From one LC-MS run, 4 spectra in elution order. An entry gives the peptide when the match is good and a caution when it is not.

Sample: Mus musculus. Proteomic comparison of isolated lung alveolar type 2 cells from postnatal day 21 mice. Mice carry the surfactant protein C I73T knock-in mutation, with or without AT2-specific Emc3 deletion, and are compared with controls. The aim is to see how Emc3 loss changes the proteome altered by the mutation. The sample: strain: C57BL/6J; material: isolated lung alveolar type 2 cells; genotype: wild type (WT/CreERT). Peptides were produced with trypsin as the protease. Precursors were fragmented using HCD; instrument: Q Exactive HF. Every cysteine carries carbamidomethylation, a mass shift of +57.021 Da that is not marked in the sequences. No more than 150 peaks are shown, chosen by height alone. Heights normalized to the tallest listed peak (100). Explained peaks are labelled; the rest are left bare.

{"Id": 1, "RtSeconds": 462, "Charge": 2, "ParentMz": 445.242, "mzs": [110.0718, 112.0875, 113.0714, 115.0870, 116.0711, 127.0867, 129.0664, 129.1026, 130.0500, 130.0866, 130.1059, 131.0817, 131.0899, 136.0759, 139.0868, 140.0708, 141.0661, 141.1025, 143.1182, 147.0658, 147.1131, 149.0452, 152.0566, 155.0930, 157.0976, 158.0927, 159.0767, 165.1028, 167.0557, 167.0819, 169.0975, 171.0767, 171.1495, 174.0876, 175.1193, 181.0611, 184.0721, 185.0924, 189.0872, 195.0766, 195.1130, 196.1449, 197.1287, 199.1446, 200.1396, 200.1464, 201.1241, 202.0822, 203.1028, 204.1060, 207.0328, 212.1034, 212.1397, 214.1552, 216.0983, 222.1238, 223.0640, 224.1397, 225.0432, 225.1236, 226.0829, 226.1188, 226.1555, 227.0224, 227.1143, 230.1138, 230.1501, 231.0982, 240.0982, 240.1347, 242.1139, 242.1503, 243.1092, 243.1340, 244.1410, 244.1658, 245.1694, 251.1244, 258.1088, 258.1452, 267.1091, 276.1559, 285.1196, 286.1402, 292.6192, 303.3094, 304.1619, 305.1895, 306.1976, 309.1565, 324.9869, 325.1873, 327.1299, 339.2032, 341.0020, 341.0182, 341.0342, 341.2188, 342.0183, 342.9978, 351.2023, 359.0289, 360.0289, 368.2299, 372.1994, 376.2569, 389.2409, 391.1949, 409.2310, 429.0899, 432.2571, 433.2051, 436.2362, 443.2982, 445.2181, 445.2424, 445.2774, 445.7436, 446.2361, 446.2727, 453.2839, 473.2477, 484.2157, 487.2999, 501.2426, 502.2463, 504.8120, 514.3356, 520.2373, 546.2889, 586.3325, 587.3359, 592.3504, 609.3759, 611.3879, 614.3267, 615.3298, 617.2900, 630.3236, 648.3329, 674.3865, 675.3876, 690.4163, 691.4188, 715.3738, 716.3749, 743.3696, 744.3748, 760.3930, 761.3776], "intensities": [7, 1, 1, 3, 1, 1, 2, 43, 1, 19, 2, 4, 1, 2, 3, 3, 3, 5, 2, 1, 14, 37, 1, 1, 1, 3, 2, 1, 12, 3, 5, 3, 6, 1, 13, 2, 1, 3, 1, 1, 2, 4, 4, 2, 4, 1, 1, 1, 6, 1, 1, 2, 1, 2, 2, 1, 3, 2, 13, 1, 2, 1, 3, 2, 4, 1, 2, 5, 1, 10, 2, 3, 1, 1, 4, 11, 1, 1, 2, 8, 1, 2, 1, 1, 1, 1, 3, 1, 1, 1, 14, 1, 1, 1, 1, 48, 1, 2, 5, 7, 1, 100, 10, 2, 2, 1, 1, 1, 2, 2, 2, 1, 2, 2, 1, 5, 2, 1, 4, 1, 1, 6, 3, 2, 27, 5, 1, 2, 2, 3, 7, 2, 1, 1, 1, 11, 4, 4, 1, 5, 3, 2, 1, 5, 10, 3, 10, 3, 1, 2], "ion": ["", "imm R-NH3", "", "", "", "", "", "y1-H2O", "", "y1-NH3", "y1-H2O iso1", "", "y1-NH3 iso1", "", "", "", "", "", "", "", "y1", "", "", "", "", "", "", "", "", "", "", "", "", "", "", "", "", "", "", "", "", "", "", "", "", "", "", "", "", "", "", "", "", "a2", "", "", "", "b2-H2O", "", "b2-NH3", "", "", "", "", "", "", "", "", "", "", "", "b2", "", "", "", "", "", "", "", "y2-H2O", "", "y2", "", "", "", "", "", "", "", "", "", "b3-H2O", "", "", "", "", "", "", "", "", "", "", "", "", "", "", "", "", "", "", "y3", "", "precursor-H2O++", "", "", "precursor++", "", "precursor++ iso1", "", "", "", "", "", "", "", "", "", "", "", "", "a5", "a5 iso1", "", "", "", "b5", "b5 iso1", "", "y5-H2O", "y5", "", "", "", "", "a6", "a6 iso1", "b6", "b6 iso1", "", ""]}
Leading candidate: QLTDREK, probability 45%; SRQELEK, probability 10%; another sequence or form, probability 45%

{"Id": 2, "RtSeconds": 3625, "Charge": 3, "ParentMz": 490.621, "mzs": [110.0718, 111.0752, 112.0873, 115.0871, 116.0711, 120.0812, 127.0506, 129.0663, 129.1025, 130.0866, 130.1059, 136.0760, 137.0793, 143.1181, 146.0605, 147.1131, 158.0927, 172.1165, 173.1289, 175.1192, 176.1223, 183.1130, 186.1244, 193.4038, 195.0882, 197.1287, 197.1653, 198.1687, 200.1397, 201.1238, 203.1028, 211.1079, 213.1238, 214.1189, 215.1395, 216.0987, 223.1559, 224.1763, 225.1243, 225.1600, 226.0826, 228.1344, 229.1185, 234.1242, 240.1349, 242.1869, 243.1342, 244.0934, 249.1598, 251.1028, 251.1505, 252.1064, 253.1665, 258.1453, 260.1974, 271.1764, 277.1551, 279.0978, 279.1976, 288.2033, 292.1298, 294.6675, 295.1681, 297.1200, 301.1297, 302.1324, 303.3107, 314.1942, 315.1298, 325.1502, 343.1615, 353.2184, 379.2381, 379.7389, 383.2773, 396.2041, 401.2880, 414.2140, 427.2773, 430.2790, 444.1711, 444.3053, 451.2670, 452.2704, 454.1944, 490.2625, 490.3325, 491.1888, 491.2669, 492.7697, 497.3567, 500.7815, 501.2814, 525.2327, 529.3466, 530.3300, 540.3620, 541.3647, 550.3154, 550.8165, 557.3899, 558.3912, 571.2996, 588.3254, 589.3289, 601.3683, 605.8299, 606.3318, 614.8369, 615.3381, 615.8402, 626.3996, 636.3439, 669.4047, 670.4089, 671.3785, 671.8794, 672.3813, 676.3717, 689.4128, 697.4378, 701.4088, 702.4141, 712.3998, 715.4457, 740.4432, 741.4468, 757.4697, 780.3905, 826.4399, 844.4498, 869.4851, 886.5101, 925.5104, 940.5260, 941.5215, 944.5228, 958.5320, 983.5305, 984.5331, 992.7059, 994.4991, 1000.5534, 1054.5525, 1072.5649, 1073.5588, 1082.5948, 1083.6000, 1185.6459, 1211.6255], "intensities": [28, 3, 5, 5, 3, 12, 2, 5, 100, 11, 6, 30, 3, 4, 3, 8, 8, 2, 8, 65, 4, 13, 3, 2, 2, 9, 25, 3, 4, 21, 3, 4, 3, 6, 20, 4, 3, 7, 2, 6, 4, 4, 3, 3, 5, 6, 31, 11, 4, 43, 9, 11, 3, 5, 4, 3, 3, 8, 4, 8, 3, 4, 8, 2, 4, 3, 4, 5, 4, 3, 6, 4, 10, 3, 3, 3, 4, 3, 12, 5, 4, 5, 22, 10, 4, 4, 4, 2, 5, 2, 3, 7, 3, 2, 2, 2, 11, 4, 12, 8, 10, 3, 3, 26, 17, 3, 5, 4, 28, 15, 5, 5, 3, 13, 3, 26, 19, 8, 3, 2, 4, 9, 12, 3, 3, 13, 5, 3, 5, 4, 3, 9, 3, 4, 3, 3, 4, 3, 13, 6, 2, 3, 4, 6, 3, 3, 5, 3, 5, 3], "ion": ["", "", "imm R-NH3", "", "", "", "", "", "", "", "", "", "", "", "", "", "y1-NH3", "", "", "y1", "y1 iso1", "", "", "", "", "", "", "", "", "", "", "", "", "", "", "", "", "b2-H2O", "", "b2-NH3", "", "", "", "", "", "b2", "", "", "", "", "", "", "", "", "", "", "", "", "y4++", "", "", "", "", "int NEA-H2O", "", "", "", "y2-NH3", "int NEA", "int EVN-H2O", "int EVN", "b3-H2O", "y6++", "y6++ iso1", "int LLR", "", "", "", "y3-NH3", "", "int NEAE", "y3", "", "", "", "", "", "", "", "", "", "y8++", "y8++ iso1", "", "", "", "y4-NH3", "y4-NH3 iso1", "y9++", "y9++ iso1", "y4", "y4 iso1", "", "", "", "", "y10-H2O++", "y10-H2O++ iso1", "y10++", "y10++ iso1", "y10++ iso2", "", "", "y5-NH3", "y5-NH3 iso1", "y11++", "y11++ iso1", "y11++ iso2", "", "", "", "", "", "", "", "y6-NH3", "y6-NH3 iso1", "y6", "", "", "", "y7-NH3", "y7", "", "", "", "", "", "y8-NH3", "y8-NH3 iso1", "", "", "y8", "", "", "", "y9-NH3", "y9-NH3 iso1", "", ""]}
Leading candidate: KLEVNEAELLRR, probability 99%
Explained intensity: 35%
Bond coverage: 9 of 11
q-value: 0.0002
Protein's organism: Mus musculus

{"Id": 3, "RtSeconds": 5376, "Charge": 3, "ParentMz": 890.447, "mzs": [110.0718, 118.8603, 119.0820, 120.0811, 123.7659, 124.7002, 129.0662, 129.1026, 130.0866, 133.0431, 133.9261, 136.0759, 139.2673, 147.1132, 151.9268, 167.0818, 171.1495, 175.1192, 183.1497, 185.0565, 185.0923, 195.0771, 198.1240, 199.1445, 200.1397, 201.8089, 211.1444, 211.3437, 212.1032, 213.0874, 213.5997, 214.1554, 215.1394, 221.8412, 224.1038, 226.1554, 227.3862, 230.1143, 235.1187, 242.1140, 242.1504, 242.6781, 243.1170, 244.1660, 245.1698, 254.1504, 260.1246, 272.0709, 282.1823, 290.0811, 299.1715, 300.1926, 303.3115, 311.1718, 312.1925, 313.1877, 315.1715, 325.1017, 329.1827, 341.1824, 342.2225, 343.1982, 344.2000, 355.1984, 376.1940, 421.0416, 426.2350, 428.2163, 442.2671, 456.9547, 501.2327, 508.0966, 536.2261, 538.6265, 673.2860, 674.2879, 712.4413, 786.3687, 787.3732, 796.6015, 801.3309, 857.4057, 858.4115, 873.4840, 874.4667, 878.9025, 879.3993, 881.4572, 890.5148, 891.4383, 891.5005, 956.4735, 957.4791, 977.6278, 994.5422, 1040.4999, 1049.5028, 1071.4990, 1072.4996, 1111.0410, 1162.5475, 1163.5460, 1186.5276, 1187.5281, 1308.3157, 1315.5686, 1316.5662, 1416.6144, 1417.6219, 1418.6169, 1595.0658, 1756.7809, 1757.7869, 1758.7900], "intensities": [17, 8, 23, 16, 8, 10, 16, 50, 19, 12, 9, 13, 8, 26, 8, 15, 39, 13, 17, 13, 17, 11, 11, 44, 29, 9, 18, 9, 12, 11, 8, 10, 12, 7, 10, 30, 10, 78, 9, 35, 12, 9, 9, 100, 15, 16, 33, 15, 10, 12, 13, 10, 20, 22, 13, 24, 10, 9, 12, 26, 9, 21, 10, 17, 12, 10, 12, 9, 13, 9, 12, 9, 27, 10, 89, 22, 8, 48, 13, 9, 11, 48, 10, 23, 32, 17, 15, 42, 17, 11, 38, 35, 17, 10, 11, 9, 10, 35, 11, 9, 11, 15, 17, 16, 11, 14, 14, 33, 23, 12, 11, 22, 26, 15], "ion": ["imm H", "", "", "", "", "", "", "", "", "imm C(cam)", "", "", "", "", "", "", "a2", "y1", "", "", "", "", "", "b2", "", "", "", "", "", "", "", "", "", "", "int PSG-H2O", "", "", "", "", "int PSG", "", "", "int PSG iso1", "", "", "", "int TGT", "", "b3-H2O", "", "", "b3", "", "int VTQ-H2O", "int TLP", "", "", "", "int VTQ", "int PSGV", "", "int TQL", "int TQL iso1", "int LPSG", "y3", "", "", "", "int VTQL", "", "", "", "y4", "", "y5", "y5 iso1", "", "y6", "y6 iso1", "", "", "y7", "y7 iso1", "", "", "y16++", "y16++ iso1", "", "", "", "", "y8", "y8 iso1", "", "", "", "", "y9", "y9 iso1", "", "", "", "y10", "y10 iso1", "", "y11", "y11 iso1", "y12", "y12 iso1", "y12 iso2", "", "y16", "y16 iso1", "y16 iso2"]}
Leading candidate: VVTQLTGTLPSGVTEDDVALHCNSR, probability 99%
Explained intensity: 45%
Bond coverage: 14 of 24
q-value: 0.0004
Protein's organism: Mus musculus

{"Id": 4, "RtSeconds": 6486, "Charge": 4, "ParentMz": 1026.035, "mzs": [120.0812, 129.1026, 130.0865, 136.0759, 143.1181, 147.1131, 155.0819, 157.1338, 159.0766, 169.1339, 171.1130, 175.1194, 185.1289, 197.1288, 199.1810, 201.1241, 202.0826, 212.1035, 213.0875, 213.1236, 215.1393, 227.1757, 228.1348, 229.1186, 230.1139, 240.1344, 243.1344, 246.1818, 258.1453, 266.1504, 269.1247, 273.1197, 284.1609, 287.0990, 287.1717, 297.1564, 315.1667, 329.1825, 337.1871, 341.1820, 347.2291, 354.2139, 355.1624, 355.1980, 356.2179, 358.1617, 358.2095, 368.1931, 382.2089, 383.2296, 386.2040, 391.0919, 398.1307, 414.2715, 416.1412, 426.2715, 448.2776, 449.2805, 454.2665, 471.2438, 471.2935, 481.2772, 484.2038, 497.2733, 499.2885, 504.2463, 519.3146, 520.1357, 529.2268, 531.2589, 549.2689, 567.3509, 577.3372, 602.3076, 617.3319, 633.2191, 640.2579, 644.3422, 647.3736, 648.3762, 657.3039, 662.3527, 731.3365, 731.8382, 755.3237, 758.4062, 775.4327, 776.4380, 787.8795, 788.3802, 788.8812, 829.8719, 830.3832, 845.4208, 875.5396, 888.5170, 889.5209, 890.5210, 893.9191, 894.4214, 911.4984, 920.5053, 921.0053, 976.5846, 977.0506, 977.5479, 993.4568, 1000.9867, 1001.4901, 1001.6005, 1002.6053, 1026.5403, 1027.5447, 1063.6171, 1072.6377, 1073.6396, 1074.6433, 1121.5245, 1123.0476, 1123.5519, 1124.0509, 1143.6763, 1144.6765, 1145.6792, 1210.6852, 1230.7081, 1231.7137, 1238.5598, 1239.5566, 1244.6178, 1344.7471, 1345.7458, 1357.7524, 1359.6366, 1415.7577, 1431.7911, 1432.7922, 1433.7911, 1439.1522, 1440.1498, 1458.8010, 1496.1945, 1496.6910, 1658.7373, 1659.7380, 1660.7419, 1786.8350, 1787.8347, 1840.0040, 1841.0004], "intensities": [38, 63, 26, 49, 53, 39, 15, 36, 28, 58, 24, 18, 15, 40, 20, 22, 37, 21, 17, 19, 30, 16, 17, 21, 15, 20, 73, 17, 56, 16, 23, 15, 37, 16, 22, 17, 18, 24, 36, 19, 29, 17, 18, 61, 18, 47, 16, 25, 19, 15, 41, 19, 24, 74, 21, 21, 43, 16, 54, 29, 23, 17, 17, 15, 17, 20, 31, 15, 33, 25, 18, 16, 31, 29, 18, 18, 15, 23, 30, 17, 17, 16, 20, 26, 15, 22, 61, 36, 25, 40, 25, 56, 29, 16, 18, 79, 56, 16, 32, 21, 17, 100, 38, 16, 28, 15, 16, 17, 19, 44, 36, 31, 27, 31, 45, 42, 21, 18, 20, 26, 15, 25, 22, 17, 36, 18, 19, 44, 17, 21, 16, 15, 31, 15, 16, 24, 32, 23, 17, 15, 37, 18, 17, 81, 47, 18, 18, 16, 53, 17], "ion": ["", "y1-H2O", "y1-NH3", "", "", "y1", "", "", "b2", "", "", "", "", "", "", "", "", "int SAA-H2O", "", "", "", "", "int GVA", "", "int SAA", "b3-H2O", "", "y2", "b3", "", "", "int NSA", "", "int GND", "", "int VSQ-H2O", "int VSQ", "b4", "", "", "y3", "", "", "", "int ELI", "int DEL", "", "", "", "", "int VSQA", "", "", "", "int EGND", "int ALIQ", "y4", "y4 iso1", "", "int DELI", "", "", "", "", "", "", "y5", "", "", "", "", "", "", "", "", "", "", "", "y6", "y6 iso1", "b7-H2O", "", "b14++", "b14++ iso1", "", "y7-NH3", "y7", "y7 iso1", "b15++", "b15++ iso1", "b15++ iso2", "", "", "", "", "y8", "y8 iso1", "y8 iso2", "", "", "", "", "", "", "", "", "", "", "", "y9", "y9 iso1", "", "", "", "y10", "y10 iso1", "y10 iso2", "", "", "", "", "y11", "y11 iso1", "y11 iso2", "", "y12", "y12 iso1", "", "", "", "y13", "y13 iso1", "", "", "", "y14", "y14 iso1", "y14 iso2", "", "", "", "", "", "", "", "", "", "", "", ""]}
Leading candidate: TGVACSVSQAQKDELILEGNDIELVSNSAALIQQATTVK, probability 90%
Explained intensity: 37%
Bond coverage: 19 of 38
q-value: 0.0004